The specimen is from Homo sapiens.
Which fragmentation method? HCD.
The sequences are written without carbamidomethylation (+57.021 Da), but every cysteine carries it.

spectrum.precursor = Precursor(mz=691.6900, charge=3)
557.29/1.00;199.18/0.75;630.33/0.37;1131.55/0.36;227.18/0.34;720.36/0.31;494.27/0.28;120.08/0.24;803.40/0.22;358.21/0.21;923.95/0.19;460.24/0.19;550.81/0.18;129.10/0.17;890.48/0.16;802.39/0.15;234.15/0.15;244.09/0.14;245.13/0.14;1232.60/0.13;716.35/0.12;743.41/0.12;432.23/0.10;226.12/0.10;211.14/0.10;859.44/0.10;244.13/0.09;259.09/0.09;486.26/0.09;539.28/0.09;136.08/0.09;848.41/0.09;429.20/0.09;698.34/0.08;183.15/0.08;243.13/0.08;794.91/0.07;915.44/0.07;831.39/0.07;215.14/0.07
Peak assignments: 129.10 is y1-H2O, 136.08 is Imm-Y, 199.18 is a2, 215.14 is int(LE-CO), 227.18 is b2, 234.15 is y2, 243.13 is int(LE), 244.13 is int(DK), 259.09 is int(EE), 460.24 is y4, 539.28 is y5-H2O, 557.29 is y5, 720.36 is y6, 794.91 is y13²⁺, 831.39 is y7-NH3, 848.41 is y7, 915.44 is y15-NH3²⁺, 923.95 is y15²⁺, 1131.55 is y9, 1232.60 is y10
Suggested sequence: LLEELDKTPWQYPPESK 0.99
Modifications: none | Theoretical neutral mass: 2072.0466 Da | Mass error: +0.7 ppm | From protein: 2-hydroxyacyl-CoA lyase 1 (HACL1, Q9UJ83) | Protein positions: 332-348 | Taxon: Homo sapiens | Precursor neutral mass: 2072.048 Da